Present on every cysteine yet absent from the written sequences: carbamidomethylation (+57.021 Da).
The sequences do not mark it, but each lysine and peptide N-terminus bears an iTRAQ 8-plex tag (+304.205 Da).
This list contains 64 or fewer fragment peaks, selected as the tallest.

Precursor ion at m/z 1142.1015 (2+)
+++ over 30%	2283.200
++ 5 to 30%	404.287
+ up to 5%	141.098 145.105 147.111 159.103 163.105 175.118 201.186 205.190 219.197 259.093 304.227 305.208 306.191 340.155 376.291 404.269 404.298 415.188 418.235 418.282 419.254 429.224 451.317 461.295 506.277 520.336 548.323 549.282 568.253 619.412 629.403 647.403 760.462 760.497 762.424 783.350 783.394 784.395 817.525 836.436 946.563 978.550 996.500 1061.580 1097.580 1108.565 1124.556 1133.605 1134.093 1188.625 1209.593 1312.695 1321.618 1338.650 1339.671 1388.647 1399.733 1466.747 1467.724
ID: VGSVLGQENVNVSFMSVGR (99%)
Elemental formula: C91[13C]7H163N28[15N]O31S; Monoisotopic mass: 2282.1996 Da; Intensity explained: 73%; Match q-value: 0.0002; Residues the ladder does not order: N11-V12, S13-F14, S16-G18
Fragment matches: y1 175.118; y4 418.235; y5 549.282; y7 783.394; y9 996.500; y11 1209.593; y12 1338.650; y13 1466.747; b1 404.287; b2 461.295; b3 548.323; b4 647.403; b5 760.497; b6 817.525; b9 1188.625; y12-NH3 1321.618; b4-H2O 629.403; a1 376.291; a3 520.336; a4 619.412; precursor-NH3^2+ 1133.605; precursor 2283.200; cleaved tag 305.208; precursor-NH3^2+ 13C 1134.093; y12 13C 1339.671

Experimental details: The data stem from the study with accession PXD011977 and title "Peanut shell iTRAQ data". Organism: Arachis hypogaea. Sample conditions: run type: fraction series; material: shell; extract: high-pH reversed-phase peptide fraction; itraq channels: mixed treatment conditions. Digestion protease: trypsin. Mass spectrometer used: TripleTOF 5600.